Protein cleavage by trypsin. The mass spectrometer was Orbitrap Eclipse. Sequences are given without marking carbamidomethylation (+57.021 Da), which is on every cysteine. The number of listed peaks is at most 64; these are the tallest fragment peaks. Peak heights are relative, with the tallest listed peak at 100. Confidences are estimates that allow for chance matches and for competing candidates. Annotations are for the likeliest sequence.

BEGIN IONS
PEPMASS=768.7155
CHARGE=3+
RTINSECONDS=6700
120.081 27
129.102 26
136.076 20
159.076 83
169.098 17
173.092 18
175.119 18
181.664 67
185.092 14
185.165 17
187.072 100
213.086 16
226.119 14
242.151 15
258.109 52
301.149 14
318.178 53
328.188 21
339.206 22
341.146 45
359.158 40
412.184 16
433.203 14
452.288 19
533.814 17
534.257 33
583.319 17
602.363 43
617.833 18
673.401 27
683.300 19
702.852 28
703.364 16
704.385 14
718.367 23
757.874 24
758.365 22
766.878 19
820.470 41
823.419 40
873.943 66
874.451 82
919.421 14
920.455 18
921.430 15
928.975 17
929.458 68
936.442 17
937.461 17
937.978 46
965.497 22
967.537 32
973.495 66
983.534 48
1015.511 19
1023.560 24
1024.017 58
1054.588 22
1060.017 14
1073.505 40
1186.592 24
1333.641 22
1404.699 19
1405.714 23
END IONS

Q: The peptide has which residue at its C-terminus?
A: K = lysine.

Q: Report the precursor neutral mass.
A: 2303.125 Da = 3 × (m/z − 1.00728).

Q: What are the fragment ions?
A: y3 at 318.18, y4 at 433.20, y5 at 534.26, y7 at 718.37, y8 at 936.44, y9 at 1073.51, y10 at 1186.59, y11 at 1333.64, y12 at 1404.70, y12(2+) at 702.85, y13(2+) at 766.88, y14(2+) at 823.42, y15(2+) at 873.94, y16(2+) at 937.98, y17(2+) at 973.50, y18(2+) at 1024.02, b2 at 187.07, b3 at 258.11, b4 at 359.16, y1-18 at 129.10, y3-17 at 301.15, y8-17 at 919.42, y13-18(2+) at 757.87, y13-17(2+) at 758.37, y16-18(2+) at 928.98, y16-17(2+) at 929.46, y18-17(2+) at 1015.51, b4-18 at 341.15, b5-18 at 412.18, a2 at 159.08, internal AT at 173.09, internal LQ at 242.15, imm(F) at 120.08, y15(2+) 13C at 874.45, y12 13C at 1405.71

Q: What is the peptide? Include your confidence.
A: DAATAQTLQAFLHW[Dioxidation]AITDGNK
Confidence in the match: 90%